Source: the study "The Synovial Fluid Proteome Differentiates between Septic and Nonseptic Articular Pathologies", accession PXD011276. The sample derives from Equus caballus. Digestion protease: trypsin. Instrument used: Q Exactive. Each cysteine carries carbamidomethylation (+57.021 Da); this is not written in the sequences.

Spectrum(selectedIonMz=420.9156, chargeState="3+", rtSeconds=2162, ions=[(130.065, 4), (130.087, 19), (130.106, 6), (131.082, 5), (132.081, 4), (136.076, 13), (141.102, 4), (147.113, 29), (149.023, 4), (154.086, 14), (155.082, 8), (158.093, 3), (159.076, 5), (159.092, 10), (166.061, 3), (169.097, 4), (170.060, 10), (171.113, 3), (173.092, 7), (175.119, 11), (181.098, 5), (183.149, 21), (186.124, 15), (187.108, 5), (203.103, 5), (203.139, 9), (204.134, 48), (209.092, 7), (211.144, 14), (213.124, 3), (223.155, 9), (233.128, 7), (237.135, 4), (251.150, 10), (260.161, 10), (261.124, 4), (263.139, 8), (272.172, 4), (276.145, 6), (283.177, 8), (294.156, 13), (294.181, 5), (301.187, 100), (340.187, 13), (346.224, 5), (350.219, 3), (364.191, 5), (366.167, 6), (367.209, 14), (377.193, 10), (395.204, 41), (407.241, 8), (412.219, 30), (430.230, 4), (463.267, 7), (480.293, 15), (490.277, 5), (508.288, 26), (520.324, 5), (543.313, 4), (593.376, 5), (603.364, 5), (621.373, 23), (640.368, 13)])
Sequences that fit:
  TGVHILPLEPGK (almost certain)
PTMs: none
Elemental formula: C58H97N15O16
Calculated monoisotopic mass: 1259.7238 Da
Mass error: +0.9 ppm
Intensity explained: 72%
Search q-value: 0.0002
From protein: Alpha-2-macroglobulin (A2M, F6QAD8)
Taxon: Equus caballus
Neutral mass: 1259.725 Da
Residues whose order the peaks leave open: T1-G2, V3-H4
Fragment annotation: 130.087 is y1-NH3, 131.082 is a2, 147.113 is y1, 155.082 is internal PG, 159.076 is b2, 183.149 is internal LP-CO, 186.124 is y2-H2O, 187.108 is y2-NH3, 204.134 is y2, 211.144 is internal LP, 223.155 is internal HI-CO, 237.135 is internal VH, 251.150 is internal HI, 283.177 is y3-H2O, 294.156 is internal GVH, 301.187 is y3, 340.187 is internal PLE, 350.219 is internal VHI, 367.209 is a4, 377.193 is b4-H2O, 395.204 is b4, 407.241 is internal GVHI, 412.219 is y4-H2O, 430.230 is y4, 480.293 is a5, 490.277 is b5-H2O, 508.288 is b5, 543.313 is y5, 593.376 is a6, 603.364 is b6-H2O, 621.373 is b6, 640.368 is y6